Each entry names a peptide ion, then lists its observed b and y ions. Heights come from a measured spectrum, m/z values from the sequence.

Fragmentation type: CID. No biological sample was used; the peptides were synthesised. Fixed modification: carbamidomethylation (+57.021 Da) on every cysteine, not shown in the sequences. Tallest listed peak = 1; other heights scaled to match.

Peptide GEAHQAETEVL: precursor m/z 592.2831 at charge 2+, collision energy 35
	187.0713   0.01 <b2>
	231.1703   0.06 <y2>
	258.1085   0.01 <b3>
	262.1166   0.01 <b5++>
	360.2129   0.01 <y3>
	362.1565   0.01 <b7++>
	395.1674   0.01 <b4>
	412.6803   0.01 <b8++>
	461.2606   0.03 <y4>
	477.2016   0.17 <b9++>
	499.2511   0.01 <y9++>
	523.2260   0.01 <b5>
	526.7358   1.00 <b10++>
	563.7724   0.01 <y10++>
	594.2631   0.01 <b6>
	661.3403   0.01 <y6>
	723.3057   0.06 <b7>
	789.3989   0.01 <y7>
	824.3533   0.03 <b8>
	926.4578   0.01 <y8>
	953.3959   0.16 <b9>
	997.4949   0.01 <y9>
	1052.4644   0.03 <b10>

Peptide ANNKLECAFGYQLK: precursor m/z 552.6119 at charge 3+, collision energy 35
	186.0873   0.03 <b2>
	214.6162   0.01 <b4++>
	260.1969   0.06 <y2>
	271.1583   0.01 <b5++>
	276.1630   0.01 <y4++>
	300.1302   0.01 <b3>
	304.6738   0.01 <y5++>
	335.6796   0.02 <b6++>
	378.2080   0.23 <y6++>
	388.2554   0.06 <y3>
	413.7265   0.06 <y7++>
	415.6949   0.16 <b7++>
	428.2252   0.06 <b4>
	451.2134   0.40 <b8++>
	493.7419   0.15 <y8++>
	524.7477   0.36 <b9++>
	541.3093   0.15 <b5>
	551.3188   0.01 <y4>
	553.2584   0.01 <b10++>
	558.2631   0.01 <y9++>
	608.3402   1.00 <y5>
	614.8052   0.02 <y10++>
	634.7900   0.02 <b11++>
	670.3519   0.11 <b6>
	678.8527   0.04 <y11++>
	698.8193   0.06 <b12++>
	735.8741   0.42 <y12++>
	755.3614   0.77 <b13++>
	755.4086   0.77 <y6>
	792.8956   0.06 <y13++>
	826.4457   0.17 <y7>
	830.3825   0.05 <b7>
	901.4196   0.19 <b8>
	986.4764   0.03 <y8>
	1048.4880   0.01 <b9>
	1105.5095   0.01 <b10>
	1115.5190   0.01 <y9>
	1228.6030   0.01 <y10>
	1268.5729   0.01 <b11>

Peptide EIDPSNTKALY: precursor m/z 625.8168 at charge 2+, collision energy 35
	182.0812   0.25 <y1>
	243.1339   0.11 <b2>
	295.1652   0.22 <y2>
	298.1761   0.01 <y5++>
	355.1976   0.01 <y6++>
	358.1609   0.18 <b3>
	366.2024   0.04 <y3>
	443.2193   0.01 <b8++>
	447.2400   0.66 <y8++>
	455.2137   0.01 <b4>
	478.7378   0.16 <b9++>
	494.2973   0.17 <y4>
	504.7535   0.50 <y9++>
	535.2798   0.91 <b10++>
	542.2457   0.04 <b5>
	561.2955   0.03 <y10++>
	595.3450   0.26 <y5>
	656.2886   0.06 <b6>
	709.3879   0.11 <y6>
	757.3363   0.07 <b7>
	796.4199   0.07 <y7>
	885.4312   0.07 <b8>
	893.4727   1.00 <y8>
	956.4683   0.33 <b9>
	1008.4996   0.55 <y9>
	1069.5524   0.64 <b10>
	1121.5837   0.01 <y10>

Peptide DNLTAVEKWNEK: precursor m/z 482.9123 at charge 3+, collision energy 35
	147.1128   0.01 <y1>
	230.0771   0.16 <b2>
	276.1554   0.01 <y2>
	288.6425   0.01 <y4++>
	343.1612   0.05 <b3>
	352.6899   0.03 <y5++>
	390.1983   0.02 <y3>
	417.2112   0.05 <y6++>
	436.2296   0.02 <b8++>
	444.2089   0.08 <b4>
	466.7455   0.12 <y7++>
	502.2640   0.80 <y8++>
	515.2460   0.01 <b5>
	529.2693   0.02 <b9++>
	552.7878   0.70 <y9++>
	576.2776   0.04 <y4>
	586.2908   0.01 <b10++>
	609.3299   1.00 <y10++>
	614.3144   0.01 <b6>
	650.8120   0.02 <b11++>
	666.3513   0.04 <y11++>
	704.3726   0.01 <y5>
	743.3570   0.01 <b7>
	833.4152   0.01 <y6>
	932.4836   0.01 <y7>
	1003.5208   0.01 <y8>
	1171.5742   0.01 <b10>

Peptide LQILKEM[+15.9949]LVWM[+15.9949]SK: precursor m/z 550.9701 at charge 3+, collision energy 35
	191.0938   0.01 <y3++>
	234.1448   0.01 <y2>
	242.1499   0.22 <b2>
	284.1334   0.01 <y4++>
	298.7101   0.01 <b5++>
	333.6676   0.01 <y5++>
	355.2340   0.06 <b3>
	363.2314   0.01 <b6++>
	381.1802   0.01 <y3>
	390.2097   0.01 <y6++>
	436.7491   0.01 <b7++>
	463.7274   0.01 <y7++>
	468.3181   0.02 <b4>
	493.2912   0.02 <b8++>
	542.8254   0.06 <b9++>
	567.2595   0.12 <y4>
	592.2961   0.04 <y9++>
	596.4130   0.01 <b5>
	635.8651   0.01 <b10++>
	648.8381   0.39 <y10++>
	666.3279   0.04 <y5>
	705.3802   1.00 <y11++>
	709.3828   0.01 <b11++>
	725.4556   0.01 <b6>
	752.8987   0.01 <b12++>
	769.4095   0.09 <y12++>
	779.4120   0.02 <y6>
	872.4910   0.01 <b7>
	926.4474   0.01 <y7>
	985.5751   0.01 <b8>
	1055.4900   0.01 <y8>
	1084.6434   0.01 <b9>
	1183.5850   0.01 <y9>
	1270.7228   0.01 <b10>
	1296.6691   0.01 <y10>